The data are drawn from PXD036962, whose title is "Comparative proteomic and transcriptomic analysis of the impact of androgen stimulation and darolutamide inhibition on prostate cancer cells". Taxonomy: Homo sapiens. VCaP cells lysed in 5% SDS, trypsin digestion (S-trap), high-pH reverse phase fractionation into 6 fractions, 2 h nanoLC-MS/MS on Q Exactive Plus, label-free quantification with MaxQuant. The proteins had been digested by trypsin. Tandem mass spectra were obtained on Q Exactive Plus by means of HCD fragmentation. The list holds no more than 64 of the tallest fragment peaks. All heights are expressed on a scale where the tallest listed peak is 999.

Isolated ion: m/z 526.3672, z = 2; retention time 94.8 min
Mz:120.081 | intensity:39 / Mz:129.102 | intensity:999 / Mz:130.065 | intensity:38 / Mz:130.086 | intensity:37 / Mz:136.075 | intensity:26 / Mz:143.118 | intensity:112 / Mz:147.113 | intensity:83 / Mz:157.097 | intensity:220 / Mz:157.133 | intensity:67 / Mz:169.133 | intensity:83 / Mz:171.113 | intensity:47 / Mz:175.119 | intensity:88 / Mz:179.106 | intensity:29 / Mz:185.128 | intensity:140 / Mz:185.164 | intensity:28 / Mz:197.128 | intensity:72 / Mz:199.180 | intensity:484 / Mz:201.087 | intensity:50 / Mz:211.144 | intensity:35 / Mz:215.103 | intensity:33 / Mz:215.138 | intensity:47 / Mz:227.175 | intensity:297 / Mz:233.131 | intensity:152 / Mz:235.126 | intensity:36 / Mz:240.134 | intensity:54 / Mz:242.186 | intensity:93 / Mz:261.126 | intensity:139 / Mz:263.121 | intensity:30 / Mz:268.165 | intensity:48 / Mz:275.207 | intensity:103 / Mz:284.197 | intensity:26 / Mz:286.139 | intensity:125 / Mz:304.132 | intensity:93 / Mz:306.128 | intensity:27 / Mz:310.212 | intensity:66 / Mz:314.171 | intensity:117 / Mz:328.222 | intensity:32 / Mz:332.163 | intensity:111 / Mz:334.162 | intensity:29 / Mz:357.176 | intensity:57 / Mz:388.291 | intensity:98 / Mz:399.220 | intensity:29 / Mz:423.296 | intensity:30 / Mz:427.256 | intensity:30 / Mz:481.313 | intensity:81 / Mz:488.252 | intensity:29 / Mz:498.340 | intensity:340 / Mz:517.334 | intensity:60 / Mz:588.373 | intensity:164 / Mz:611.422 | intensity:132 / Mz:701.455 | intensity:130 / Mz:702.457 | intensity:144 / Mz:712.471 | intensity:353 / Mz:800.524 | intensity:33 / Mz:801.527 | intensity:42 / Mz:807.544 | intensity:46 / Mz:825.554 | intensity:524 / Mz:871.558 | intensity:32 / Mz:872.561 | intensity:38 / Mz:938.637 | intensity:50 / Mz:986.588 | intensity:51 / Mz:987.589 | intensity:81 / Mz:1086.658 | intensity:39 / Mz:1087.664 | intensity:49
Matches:
1. LLLTLPLLR, 99%
Precursor mass error: +3.2 ppm | Share of listed intensity explained: 36% | Backbone bonds with an ion: 6 of 8 | Order not shown by the fragments: P6-L8
Interpreted peaks: 175.12 [y1], 199.18 [a2], 227.18 [b2], 310.21 [internal-LLT-H2O], 328.22 [internal-LLT], 423.30 [b4-H2O], 481.31 [y4-NH3], 498.34 [y4], 611.42 [y5], 712.47 [y6], 807.54 [y7-H2O], 825.55 [y7], 938.64 [y8]